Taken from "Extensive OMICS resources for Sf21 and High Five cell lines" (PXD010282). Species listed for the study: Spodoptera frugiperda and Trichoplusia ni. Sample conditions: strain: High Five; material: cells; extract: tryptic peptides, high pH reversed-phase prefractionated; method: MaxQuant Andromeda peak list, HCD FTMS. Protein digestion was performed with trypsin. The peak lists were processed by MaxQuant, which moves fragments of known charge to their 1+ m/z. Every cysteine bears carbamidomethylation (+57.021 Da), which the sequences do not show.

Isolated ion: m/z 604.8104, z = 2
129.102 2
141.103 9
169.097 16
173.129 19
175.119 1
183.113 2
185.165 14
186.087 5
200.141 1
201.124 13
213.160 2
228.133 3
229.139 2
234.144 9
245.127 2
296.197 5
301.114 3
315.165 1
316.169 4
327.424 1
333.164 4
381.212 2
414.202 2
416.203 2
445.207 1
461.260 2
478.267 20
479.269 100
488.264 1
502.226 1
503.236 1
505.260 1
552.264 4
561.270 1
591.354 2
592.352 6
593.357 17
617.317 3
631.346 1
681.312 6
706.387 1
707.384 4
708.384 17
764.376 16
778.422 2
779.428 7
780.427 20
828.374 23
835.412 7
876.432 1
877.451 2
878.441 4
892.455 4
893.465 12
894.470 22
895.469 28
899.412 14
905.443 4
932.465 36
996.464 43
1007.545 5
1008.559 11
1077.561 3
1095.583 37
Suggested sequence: VIPAFEM[+15.9949]VMR (0.55); VIPAFEMVM[+15.9949]R (0.40)
Measured neutral mass: 1207.606 Da
Fragment assignments, taking the likeliest candidate:
129.102 2 unassigned
141.103 9 unassigned
169.097 16 unassigned
173.129 19 unassigned
175.119 1 y1
183.113 2 unassigned
185.165 14 a2
186.087 5 unassigned
200.141 1 unassigned
201.124 13 unassigned
213.160 2 b2
228.133 3 unassigned
229.139 2 unassigned
234.144 9 unassigned
245.127 2 unassigned
296.197 5 unassigned
301.114 3 unassigned
315.165 1 unassigned
316.169 4 unassigned
327.424 1 unassigned
333.164 4 unassigned
381.212 2 unassigned
414.202 2 unassigned
416.203 2 unassigned
445.207 1 unassigned
461.260 2 unassigned
478.267 20 unassigned
479.269 100 unassigned
488.264 1 y4-CH4SO
502.226 1 unassigned
503.236 1 unassigned
505.260 1 unassigned
552.264 4 y4
561.270 1 unassigned
591.354 2 unassigned
592.352 6 unassigned
593.357 17 unassigned
617.317 3 unassigned
631.346 1 unassigned
681.312 6 y5
706.387 1 unassigned
707.384 4 unassigned
708.384 17 unassigned
764.376 16 y6-CH4SO
778.422 2 unassigned
779.428 7 unassigned
780.427 20 unassigned
828.374 23 y6
835.412 7 y7-CH4SO
876.432 1 unassigned
877.451 2 unassigned
878.441 4 unassigned
892.455 4 unassigned
893.465 12 unassigned
894.470 22 unassigned
895.469 28 unassigned
899.412 14 y7
905.443 4 unassigned
932.465 36 y8-CH4SO
996.464 43 y8
1007.545 5 unassigned
1008.559 11 unassigned
1077.561 3 unassigned
1095.583 37 unassigned